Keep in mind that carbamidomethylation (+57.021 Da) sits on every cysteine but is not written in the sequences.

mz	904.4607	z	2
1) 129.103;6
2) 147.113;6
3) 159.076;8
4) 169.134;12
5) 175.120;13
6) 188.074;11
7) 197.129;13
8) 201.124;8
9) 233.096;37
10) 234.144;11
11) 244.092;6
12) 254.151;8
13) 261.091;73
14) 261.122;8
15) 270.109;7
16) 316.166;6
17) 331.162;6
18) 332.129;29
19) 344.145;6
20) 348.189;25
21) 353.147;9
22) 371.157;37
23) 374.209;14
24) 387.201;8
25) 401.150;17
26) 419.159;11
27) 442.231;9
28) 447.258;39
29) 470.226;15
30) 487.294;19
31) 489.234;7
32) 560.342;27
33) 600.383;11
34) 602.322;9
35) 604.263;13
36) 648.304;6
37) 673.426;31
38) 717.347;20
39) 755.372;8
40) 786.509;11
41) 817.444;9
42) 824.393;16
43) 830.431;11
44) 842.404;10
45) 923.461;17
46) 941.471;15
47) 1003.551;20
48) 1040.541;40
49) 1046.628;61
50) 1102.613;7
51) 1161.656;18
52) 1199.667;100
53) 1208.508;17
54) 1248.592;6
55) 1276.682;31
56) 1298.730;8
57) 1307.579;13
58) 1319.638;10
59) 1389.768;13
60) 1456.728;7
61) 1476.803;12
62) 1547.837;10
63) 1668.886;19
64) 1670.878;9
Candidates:
* MEASLDDPYILIVNSK (confidence 0.99)
Modified residues: none
Mass error: -0.3 ppm
Source protein: Chaperonin GroEL (groL1, A0ABY3Z162)
Location: 209-224
Order not fixed by the main ion series: M1-E2, P8-Y9
Peak annotations:
| m/z | ion |
|---|---|
| 129.103 | y1-H2O |
| 147.113 | y1 |
| 159.076 | AS internal |
| 201.124 | SL internal |
| 233.096 | a2 |
| 234.144 | y2 |
| 261.091 | b2 |
| 261.122 | PY internal |
| 331.162 | y3-NH3 |
| 332.129 | b3 |
| 344.145 | LDD internal |
| 348.189 | y3 |
| 374.209 | PYI internal |
| 401.150 | b4-H2O |
| 419.159 | b4 |
| 447.258 | y4 |
| 487.294 | PYIL internal |
| 489.234 | DPYI internal |
| 560.342 | y5 |
| 673.426 | y6 |
| 786.509 | y7 |
| 830.431 | y15-NH3(2+) |
| 1046.628 | y9 |
| 1161.656 | y10 |
| 1248.592 | b11 |
| 1276.682 | y11 |
| 1389.768 | y12 |
| 1476.803 | y13 |
| 1547.837 | y14 |

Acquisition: Organism(s): Streptomyces rimosus subsp. rimosus. Multi-omics comparison of wild-type Streptomyces rimosus with a classical-mutagenesis oxytetracycline hyperproducer, and a derivative in which the oxytetracycline cluster was deleted, grown in mannitol minimal medium. Label-free proteomes were taken during the oxytetracycline production phase (24 h) in biological triplicates. The runs here are MaxQuant peak-list partitions that each contain spectra from all samples. Experimental condition: material: cells. For digestion, trypsin was used. Acquisition instrument: Q Exactive HF. The peak lists were processed by MaxQuant, which moves fragments of known charge to their 1+ m/z.